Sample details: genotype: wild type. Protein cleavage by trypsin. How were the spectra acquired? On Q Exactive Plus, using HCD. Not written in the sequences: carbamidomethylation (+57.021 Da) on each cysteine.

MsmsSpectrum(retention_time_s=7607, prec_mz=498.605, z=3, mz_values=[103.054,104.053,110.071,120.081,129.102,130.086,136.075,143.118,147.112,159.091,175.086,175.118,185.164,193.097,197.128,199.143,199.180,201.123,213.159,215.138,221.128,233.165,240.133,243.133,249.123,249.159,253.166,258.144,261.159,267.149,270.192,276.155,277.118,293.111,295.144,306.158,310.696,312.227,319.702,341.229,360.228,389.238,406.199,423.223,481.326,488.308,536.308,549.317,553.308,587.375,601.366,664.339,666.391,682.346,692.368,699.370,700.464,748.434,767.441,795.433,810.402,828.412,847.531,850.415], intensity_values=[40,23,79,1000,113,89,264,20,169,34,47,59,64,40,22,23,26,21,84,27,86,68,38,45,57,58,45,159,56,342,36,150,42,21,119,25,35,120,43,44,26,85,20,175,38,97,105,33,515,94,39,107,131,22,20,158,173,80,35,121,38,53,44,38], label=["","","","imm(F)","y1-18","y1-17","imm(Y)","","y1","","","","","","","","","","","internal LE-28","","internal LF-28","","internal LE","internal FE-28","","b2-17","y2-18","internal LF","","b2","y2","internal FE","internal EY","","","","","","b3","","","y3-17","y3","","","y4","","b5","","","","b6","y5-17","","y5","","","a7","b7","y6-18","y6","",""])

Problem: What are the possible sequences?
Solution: LRAPDLEYLFEK
Reliability: 99%
Not ruled out: n/a

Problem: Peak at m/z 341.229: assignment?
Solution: The annotation at m/z 341.229 is b3, which stands for the first 3 residues (LRA), charge 1+.

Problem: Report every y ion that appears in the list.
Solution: y1, y2, y3, y4, y5 and y6.

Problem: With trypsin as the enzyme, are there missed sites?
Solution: 1, located after R2.

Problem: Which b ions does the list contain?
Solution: b2, b3, b5, b6 and b7.